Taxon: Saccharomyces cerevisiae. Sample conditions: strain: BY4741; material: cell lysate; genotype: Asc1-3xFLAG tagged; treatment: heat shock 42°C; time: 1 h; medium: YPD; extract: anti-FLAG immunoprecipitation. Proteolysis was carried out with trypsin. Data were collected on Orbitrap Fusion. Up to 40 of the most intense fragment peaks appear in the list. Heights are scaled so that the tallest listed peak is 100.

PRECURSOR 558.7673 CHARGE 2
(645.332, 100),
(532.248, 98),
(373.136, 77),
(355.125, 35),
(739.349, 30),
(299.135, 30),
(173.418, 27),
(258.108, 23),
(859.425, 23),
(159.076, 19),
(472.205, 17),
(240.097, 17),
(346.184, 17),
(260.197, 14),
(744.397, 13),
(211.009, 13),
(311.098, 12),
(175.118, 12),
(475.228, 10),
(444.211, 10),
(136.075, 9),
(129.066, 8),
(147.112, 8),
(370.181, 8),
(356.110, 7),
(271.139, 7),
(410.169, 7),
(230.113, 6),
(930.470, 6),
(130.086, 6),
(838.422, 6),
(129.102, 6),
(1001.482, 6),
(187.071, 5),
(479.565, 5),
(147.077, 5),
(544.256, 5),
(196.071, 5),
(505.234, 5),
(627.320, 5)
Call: [+27.9949]-TQDVLGENGR - 0.85
Mods: formylation on the N-terminus; Molecular formula: C44H73N15O19; Monoisotopic mass: 1115.5207 Da; Backbone bonds with an ion: 7 of 9; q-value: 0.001; Source protein: Small ribosomal subunit protein uS3 (RPS3, P05750); Position in protein: 55-64; Organism: Saccharomyces cerevisiae; Measured neutral mass: 1115.520 Da
Explained peaks:
- 159.076: int. GE-CO
- 175.118: y1
- 187.071: int. GE
- 230.113: a2
- 240.097: b2-H2O
- 258.108: b2
- 346.184: y3
- 355.125: b3-H2O
- 356.110: b3-NH3
- 373.136: b3
- 444.211: a4
- 472.205: b4
- 475.228: y4
- 532.248: y5
- 627.320: y6-H2O
- 645.332: y6
- 744.397: y7
- 859.425: y8